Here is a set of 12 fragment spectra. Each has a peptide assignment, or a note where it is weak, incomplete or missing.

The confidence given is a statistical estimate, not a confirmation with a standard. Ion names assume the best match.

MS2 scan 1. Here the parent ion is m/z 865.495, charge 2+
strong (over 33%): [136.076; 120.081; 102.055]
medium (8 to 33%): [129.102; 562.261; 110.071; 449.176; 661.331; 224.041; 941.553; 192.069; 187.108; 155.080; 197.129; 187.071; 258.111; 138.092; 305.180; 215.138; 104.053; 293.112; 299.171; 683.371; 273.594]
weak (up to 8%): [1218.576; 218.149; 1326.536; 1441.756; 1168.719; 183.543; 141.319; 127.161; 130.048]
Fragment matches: 102.055 a1, 110.071 immonium H, 129.102 y1-H2O, 218.149 y2, 305.180 y3, 449.176 b4, 562.261 b5, 661.331 b6, 941.553 y9, 1168.719 y11
Best match: EAHE[Dehydrated]LVKPILEAISAK
Reliability: doubtful
Could also be: E[Dehydrated]AHELVKPILEAISAK (doubtful)
Same sequence; the site is what is uncertain.

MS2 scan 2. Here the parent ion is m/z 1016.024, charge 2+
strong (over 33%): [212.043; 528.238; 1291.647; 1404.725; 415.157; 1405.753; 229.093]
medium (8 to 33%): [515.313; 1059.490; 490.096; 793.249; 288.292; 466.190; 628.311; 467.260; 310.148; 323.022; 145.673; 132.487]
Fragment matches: 415.157 b4, 515.313 y5, 528.238 b5, 1291.647 y12, 1404.725 y13
Best match: DANNLVISQAFVDEGPTLK
Reliability: fairly confident
Could also be: none in contention

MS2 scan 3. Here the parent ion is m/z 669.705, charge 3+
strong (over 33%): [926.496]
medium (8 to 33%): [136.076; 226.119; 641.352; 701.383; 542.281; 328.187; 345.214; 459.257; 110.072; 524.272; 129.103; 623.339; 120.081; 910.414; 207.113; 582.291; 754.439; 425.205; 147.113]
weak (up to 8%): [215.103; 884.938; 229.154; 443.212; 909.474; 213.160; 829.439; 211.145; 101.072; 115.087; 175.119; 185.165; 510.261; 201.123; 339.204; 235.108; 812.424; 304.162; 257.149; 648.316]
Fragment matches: 101.072 immonium Q, 129.103 y1-H2O, 147.113 y1, 185.165 int(VL-CO), 211.145 int(IP), 213.160 int(VL), 215.103 int(DV), 226.119 int(PQ), 229.154 a2, 257.149 b2, 328.187 b3, 339.204 int(IPQ), 345.214 y3, 425.205 b4-H2O, 443.212 b4, 459.257 y4, 524.272 b5-H2O, 542.281 b5, 582.291 int(PQLEN), 623.339 b6-H2O, 641.352 b6, 701.383 y6, 754.439 b7, 829.439 y7, 909.474 y8-NH3, 926.496 y8
Best match: E[Methyl]LADVVLVDIPQLENPTK
Reliability: fairly confident
Could also be: none in contention

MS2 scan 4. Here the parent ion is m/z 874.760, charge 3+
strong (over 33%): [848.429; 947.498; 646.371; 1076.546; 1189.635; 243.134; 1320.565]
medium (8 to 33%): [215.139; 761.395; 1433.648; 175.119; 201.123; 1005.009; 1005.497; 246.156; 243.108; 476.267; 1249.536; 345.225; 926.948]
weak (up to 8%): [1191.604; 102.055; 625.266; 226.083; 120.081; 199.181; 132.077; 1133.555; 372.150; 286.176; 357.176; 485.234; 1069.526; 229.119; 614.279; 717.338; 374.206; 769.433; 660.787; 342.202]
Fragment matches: 102.055 immonium E, 175.119 y1, 201.123 int(ID-CO), 215.139 a2, 229.119 int(ID), 243.108 int(NQ), 243.134 b2, 246.156 y2, 342.202 int(LEV), 345.225 y3, 357.176 b3, 372.150 int(ENQ), 476.267 y4, 485.234 b4, 614.279 b5, 646.371 y6, 761.395 y7, 848.429 y8, 926.948 y17++, 947.498 y9, 1005.009 y19++, 1069.526 y20++, 1076.546 y10, 1133.555 y21++, 1189.635 y11, 1249.536 b11, 1320.565 b12, 1433.648 b13
Best match: IENQEGVDNIDAILEVSDGLMVAR with a sodium ion in place of a proton (+21.982 Da); the site is not settled
Reliability: fairly confident
Could also be: none in contention

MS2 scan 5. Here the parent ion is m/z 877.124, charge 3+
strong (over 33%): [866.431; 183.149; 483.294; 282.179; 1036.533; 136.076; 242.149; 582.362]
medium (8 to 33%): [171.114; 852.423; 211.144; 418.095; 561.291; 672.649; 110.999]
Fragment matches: 136.076 immonium Y, 171.114 b2, 183.149 int(PL-CO), 211.144 int(PL), 242.149 b3, 282.179 int(PLA), 483.294 b6, 561.291 y5, 582.362 b7, 866.431 y8, 1036.533 y10
Best match: AVAAGIVGVQVDGMDPLAVYAATAE[Methyl]AR
Reliability: doubtful
Could also be: none in contention

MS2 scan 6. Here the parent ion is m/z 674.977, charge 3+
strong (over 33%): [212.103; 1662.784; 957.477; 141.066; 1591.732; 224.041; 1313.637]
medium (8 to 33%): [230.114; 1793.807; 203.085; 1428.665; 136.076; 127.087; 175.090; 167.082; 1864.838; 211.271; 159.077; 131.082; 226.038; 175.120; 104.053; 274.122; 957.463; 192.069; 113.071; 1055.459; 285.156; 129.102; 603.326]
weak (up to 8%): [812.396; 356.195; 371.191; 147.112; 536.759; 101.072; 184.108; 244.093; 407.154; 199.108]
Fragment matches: 101.072 immonium Q, 104.053 immonium M, 131.082 a2, 136.076 immonium Y, 141.066 b2-H2O, 159.077 b2, 175.090 int(AM-CO), 175.120 y1, 203.085 int(AM), 212.103 b3-H2O, 230.114 b3, 244.093 int(DQ), 274.122 int(AMA), 407.154 int(YDQ), 536.759 y9++, 603.326 y4, 812.396 y6-NH3, 957.477 y8, 1055.459 y9-NH3, 1313.637 y11, 1428.665 y12, 1591.732 y13, 1662.784 y14, 1793.807 y15, 1864.838 y16
Best match: GTAMAYDQIDGAPEERE[Methyl]R
Reliability: doubtful
Could also be: GTAMAYDQIDGAPEE[Methyl]RER (doubtful); GTAMAYDQIDGAPEER[Methyl]ER (doubtful); GTAMAYDQIDGAPE[Methyl]ERER (doubtful)
Same sequence; the site is what is uncertain.

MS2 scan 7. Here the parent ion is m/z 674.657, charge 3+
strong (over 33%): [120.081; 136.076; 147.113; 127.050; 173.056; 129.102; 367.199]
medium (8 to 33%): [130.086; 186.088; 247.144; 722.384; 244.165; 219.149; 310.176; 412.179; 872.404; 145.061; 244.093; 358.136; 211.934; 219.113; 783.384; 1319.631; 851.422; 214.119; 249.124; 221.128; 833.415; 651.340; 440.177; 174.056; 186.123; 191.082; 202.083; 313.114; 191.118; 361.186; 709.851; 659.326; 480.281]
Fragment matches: 120.081 immonium F, 129.102 y1-H2O, 130.086 y1-NH3, 136.076 immonium Y, 145.061 a2, 147.113 y1, 173.056 b2, 186.088 int(AN), 186.123 int(NV-CO), 214.119 int(NV), 219.149 int(VF-CO), 244.093 b3, 247.144 int(VF), 310.176 y2, 358.136 b4, 361.186 int(NVF), 367.199 y3, 440.177 b5-NH3, 480.281 y4, 651.340 y6, 709.851 y13++, 722.384 y7, 783.384 y14++, 1319.631 y12
Best match: GDANVFVFPSLEAGNIGYK, carrying an aluminium ion in place of three protons (+23.958 Da) at an undetermined site
Reliability: fairly confident
Could also be: none in contention

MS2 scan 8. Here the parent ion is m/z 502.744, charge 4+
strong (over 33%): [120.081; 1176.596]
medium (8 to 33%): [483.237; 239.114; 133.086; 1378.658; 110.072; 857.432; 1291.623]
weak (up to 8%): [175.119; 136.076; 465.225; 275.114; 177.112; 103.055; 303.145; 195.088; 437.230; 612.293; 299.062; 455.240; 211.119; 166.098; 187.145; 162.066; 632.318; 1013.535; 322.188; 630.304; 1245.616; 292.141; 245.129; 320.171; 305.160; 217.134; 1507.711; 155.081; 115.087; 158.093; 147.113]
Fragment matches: 110.072 immonium H, 120.081 immonium F, 136.076 immonium Y, 158.093 y1-NH3, 175.119 y1, 211.119 a2, 217.134 int(PF-CO), 239.114 b2, 245.129 int(PF), 305.160 y2-NH3, 320.171 int(YR), 322.188 y2, 455.240 a4, 465.225 b4-H2O, 483.237 b4, 612.293 b5-H2O, 630.304 b5, 632.318 y4, 857.432 y6, 1013.535 y7, 1176.596 y8, 1291.623 y9, 1378.658 y10, 1507.711 y11-H2O
Best match: HTPFFSN[Deamidated]YRPQFYFR
Reliability: fairly confident
Could also be: none in contention

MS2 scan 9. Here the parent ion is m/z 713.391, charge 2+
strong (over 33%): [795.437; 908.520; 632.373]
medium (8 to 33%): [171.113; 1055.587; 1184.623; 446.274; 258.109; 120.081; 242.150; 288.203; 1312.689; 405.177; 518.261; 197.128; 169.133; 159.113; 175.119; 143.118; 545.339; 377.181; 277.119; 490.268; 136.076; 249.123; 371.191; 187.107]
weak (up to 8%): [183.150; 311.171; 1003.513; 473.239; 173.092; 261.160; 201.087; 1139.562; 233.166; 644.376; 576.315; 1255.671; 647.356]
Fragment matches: nothing assigned
Best match: unassigned

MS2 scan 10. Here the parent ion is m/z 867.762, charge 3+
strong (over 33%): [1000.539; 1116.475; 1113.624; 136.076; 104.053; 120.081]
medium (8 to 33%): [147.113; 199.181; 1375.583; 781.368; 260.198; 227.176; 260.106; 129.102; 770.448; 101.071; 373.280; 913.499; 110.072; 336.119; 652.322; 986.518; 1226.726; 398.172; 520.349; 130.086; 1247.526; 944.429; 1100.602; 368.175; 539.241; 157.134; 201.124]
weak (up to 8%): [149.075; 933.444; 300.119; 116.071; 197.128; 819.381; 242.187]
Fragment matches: 101.071 immonium Q, 104.053 immonium M, 110.072 immonium H, 120.081 immonium F, 129.102 y1-H2O, 130.086 y1-NH3, 136.076 immonium Y, 147.113 y1, 199.181 int(LI-CO), 201.124 int(IS), 227.176 int(LI), 242.187 y2-H2O, 260.106 int(MQ), 260.198 y2, 336.119 int(YGD), 368.175 b3, 373.280 y3, 398.172 int(SYF), 520.349 y4, 539.241 b5, 652.322 b6, 770.448 y6, 781.368 b7, 913.499 y7, 944.429 b8, 1000.539 y8, 1113.624 y9, 1116.475 b10, 1247.526 b11, 1375.583 b12
Best match: MVHNGIEYGDMQLISE[Methyl]SYFILK
Reliability: fairly confident
Could also be: none in contention

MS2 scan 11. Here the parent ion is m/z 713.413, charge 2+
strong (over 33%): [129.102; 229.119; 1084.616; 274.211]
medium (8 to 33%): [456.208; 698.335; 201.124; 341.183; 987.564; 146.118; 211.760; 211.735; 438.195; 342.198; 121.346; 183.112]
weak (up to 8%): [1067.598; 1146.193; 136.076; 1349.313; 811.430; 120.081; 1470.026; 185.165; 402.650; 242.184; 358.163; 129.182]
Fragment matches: 201.124 a2, 229.119 b2, 242.184 y2-H2O, 341.183 int(PSGV), 342.198 b3, 456.208 int(PSGVD), 987.564 y9, 1067.598 y10-NH3, 1084.616 y10
Best match: LDLPSGVDIE[Methyl]IKL
Reliability: doubtful
Could also be: LDLPSGVD[Methyl]IEIKL (doubtful); LDLPSGVDIEIK[Methyl]L (doubtful)
Same sequence; the site is what is uncertain.

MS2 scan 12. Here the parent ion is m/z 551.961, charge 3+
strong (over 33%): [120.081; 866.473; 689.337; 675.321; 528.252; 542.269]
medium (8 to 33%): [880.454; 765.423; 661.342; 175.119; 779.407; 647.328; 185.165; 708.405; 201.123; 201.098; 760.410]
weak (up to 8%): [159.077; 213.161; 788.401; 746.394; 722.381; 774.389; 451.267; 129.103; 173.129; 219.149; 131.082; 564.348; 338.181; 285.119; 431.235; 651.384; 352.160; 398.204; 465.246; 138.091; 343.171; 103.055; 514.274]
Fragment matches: nothing assigned
Best match: no reliable match

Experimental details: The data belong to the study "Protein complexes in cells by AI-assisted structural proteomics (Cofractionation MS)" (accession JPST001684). Sample species: Bacillus subtilis subsp. subtilis str. 168. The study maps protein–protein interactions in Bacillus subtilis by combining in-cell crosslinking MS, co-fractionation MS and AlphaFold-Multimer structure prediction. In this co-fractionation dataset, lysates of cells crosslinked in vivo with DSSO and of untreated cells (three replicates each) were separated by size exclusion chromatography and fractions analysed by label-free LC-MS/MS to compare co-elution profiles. B. subtilis 168 cells crosslinked in cell with DSSO or untreated, lysed, native size-exclusion co-fractionation, trypsin digestion, C18 cleanup; label-free LC-MS/MS on Q Exactive HF with Ultimate 3000, 90 min gradient; MaxQuant peak lists. Digestion enzyme: trypsin.